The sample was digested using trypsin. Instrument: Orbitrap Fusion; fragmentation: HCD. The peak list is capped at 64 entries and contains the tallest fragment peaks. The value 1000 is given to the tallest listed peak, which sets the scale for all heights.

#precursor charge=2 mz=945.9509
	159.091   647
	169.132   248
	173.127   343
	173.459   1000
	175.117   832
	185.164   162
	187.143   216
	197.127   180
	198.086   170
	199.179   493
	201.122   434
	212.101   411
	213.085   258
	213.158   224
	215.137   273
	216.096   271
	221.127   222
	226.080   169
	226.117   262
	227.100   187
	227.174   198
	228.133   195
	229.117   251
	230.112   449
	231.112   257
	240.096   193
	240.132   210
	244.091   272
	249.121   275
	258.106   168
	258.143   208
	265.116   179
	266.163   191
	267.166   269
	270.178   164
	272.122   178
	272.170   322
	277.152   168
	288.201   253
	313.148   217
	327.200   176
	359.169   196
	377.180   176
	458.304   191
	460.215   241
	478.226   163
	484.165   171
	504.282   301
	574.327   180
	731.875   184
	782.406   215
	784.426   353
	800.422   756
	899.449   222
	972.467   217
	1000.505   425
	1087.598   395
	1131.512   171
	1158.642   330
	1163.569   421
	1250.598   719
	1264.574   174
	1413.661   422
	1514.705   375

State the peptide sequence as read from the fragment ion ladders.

Precursor (2+) at m/z 945.9509: neutral mass 1889.887 Da.

The y series is read from the C-terminus and starts from water plus a proton (19.018):
y1 175.117: +156.099 = R
y2 288.201: +113.084 = L/I
y4 458.304: +170.103 = possibly A + V, or G + L/I
y6 784.426: +326.122 = a gap consistent with Y + Y
y7 899.449: +115.023 = D
y8 1000.505: +101.056 = T
y9 1163.569: +163.064 = Y
y10 1250.598: +87.029 = S
y11 1413.661: +163.063 = Y
y12 1514.705: +101.044 = T
What remains between the final y ion and the whole peptide (MH+)? 376.19 = a gap that this step does not resolve

For the b series, read from the N-terminus and start from a proton (1.007):
b2 249.121: +248.114 = possibly F + T
b3 377.180: +128.059 = Q
b4 478.226: +101.046 = T

From these steps alone: [gap 248.114]QTYSYTD[gap 326.122][gap 170.103]LR. Any L could be I.

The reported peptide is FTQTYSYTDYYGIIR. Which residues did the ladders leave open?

Gap 248.114 -> FT (248.116)
Gap 326.122 -> YY (326.127)
Gap 170.103 -> GI (170.106)
Total: 1889.884 Da calculated, 1889.887 Da from the precursor.

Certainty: very high
Fragment ions: 175.117 [y1]; 221.127 [a2]; 231.112 [b2-H2O]; 249.121 [b2]; 288.201 [y2]; 359.169 [b3-H2O]; 377.180 [b3]; 458.304 [y4]; 460.215 [b4-H2O]; 478.226 [b4]; 784.426 [y6]; 899.449 [y7]; 1000.505 [y8]; 1163.569 [y9]; 1250.598 [y10]; 1413.661 [y11]; 1514.705 [y12]